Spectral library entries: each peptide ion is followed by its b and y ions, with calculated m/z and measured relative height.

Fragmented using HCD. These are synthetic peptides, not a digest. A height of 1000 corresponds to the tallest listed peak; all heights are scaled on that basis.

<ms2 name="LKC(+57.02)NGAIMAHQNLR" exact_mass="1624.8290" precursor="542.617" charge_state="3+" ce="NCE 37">
<MZ>175.119 242.186 288.203 334.185 369.704 402.246 435.224 491.766 530.305 555.795 612.817 644.318 667.363 692.832 738.401 869.441 982.525 1053.562 1110.584</MZ>
<ab>665 193 261 303 40 168 174 55 509 69 45 173 757 60 822 1000 391 67 196</ab>
<ion>"y1" "b2" "y2" "y5++" "y6++" "y3" "y7++" "y8++" "y4" "y10++" "y11++" "b6" "y5" "y12++" "y6" "y7" "y8" "y9" "y10"</ion>
</ms2>

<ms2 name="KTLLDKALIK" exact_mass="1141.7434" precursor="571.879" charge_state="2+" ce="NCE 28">
<MZ>147.113 230.150 260.197 343.234 373.281 385.742 400.766 442.284 444.318 456.318 457.308 498.826 507.832 571.345 687.440 699.440 770.477 800.524 883.561 913.608 996.645 1014.656</MZ>
<ab>572 184 284 94 75 15 43 128 137 119 164 250 553 693 420 74 99 540 259 916 635 1000</ab>
<ion>"y1" "b2" "y2" "b3" "y3" "b7++" "y7++" "b8++" "y4" "b4" "y8++" "b9++" "y9++" "b5" "y6" "b6" "b7" "y7" "b8" "y8" "b9" "y9"</ion>
</ms2>

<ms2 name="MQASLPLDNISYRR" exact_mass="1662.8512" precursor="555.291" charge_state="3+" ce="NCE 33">
<MZ>175.119 260.106 291.161 331.143 331.220 347.703 404.725 418.175 462.238 494.283 518.780 531.260 567.307 581.315 623.849 667.365 702.883 766.913 808.442 923.469 1036.553 1133.606</MZ>
<ab>66 219 2 52 3 2 318 9 28 4 16 2 565 18 92 323 1000 130 35 8 4 19</ab>
<ion>"y1" "b2" "y4++" "b3" "y2" "y5++" "y6++" "b4" "y7++" "y3" "y8++" "b5" "y9++" "y4" "y10++" "y11++" "y12++" "y13++" "y6" "y7" "y8" "y9"</ion>
</ms2>

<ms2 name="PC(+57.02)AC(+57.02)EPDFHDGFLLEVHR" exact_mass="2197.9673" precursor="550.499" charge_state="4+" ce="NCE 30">
<MZ>156.593 175.119 206.127 258.091 270.648 312.178 327.190 329.128 383.732 408.216 411.246 457.239 485.777 489.158 527.932 540.289 543.291 557.708 611.820 615.221 618.201 624.290 643.732 653.373 685.354 701.312 717.266 742.868 766.457 773.808 791.394 830.281 855.915 894.871 935.931 970.547 977.349</MZ>
<ab>41 173 148 203 72 333 158 96 38 56 505 140 26 62 57 1000 55 50 116 61 186 28 248 378 85 31 609 22 63 416 238 97 30 38 57 31 37</ab>
<ion>"y2++" "y1" "y3++" "b2" "y4++" "y2" "y5++" "b3" "y6++" "y10+++" "y3" "y11+++" "y8++" "b4" "y13+++" "y4" "y9++" "b9++" "y10++" "b10++" "b5" "y15+++" "b11++" "y5" "y11++" "y17+++" "b12++" "y12++" "y6" "b13++" "y13++" "b7" "y14++" "b15++" "y15++" "y8" "b8"</ion>
</ms2>

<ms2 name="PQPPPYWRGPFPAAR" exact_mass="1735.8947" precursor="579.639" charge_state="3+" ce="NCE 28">
<MZ>175.119 226.119 323.171 414.246 529.288 561.314 610.820 659.346 707.873 715.389 756.399 781.899 820.428</MZ>
<ab>15 209 3 3 5 9 4 69 105 8 1000 8 11</ab>
<ion>"y1" "b2" "b3" "y4" "y9++" "y5" "y10++" "y11++" "y12++" "y7" "y13++" "b14++" "y14++"</ion>
</ms2>

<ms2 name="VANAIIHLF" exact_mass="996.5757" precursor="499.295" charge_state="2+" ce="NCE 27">
<MZ>166.086 171.113 279.170 285.156 356.193 414.242 416.229 469.277 529.313 642.397 713.434 719.420 827.477 898.515</MZ>
<ab>251 620 107 226 171 55 403 50 479 365 310 83 1000 593</ab>
<ion>"y1" "b2" "y2" "b3" "b4" "y7++" "y3" "b5" "y4" "y5" "y6" "b7" "y7" "y8"</ion>
</ms2>

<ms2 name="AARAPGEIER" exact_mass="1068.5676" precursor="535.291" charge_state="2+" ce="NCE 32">
<MZ>143.081 175.119 299.183 304.162 327.172 350.685 370.220 383.714 386.203 417.246 448.235 464.254 499.773 524.294 546.288 603.310 653.337 700.362 766.421 771.400 895.463</MZ>
<ab>136 1000 347 30 62 99 153 43 35 355 29 109 47 47 28 66 726 911 275 567 631</ab>
<ion>"b2" "y1" "b3" "y2" "b7++" "y6++" "b4" "b8++" "y7++" "y3" "b9++" "y8++" "y9++" "b6" "y4" "y5" "b7" "y6" "b8" "y7" "b9"</ion>
</ms2>

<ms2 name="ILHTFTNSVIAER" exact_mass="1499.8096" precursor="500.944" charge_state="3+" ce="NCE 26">
<MZ>175.119 227.175 244.645 294.179 304.162 337.695 364.234 375.199 414.224 457.740 465.282 488.283 507.274 587.351 612.350 674.383 694.370 713.398 788.426 827.441 914.473 1013.541</MZ>
<ab>54 24 91 18 34 5 29 228 18 70 11 1000 18 88 23 37 10 28 7 47 167 41</ab>
<ion>"y1" "b2" "y4++" "y5++" "y2" "y6++" "b3" "y3" "b7++" "b8++" "b4" "y4" "b9++" "y5" "b5" "y6" "y12++" "b6" "y7" "b7" "b8" "b9"</ion>
</ms2>